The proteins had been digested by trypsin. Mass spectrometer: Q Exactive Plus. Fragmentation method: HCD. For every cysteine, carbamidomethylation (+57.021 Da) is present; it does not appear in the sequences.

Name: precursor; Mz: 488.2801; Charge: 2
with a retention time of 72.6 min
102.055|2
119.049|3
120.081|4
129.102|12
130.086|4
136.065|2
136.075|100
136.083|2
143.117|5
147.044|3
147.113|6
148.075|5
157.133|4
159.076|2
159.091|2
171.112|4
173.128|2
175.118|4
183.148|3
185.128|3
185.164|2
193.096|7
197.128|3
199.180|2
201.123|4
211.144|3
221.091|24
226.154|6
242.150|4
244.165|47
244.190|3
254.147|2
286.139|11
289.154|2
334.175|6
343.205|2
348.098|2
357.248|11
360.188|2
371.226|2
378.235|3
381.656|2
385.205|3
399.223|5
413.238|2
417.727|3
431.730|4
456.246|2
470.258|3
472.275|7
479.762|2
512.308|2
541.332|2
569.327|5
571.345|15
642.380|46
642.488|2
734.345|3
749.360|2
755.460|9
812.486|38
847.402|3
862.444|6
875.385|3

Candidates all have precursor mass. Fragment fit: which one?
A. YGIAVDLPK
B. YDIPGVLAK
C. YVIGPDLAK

A. Matches among the b and y ions: 11 for A, 3 for B and 2 for C.

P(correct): 99%
Ion assignments:
147.113,y1
244.165,y2
357.248,y3
472.275,y4
571.345,y5
642.380,y6
755.460,y7
378.235,y7 2+
812.486,y8
221.091,b2
334.175,b3
129.102,y1-H2O
130.086,y1-NH3
226.154,y2-H2O
193.096,a2
479.762,parent-NH3 2+
143.117,GI-CO internal
157.133,IA-CO internal
171.112,GI internal
183.148,LP-CO internal
185.128,IA internal
211.144,LP internal
242.150,GIA internal
286.139,AVD internal
399.223,IAVD internal
136.075,imm. Y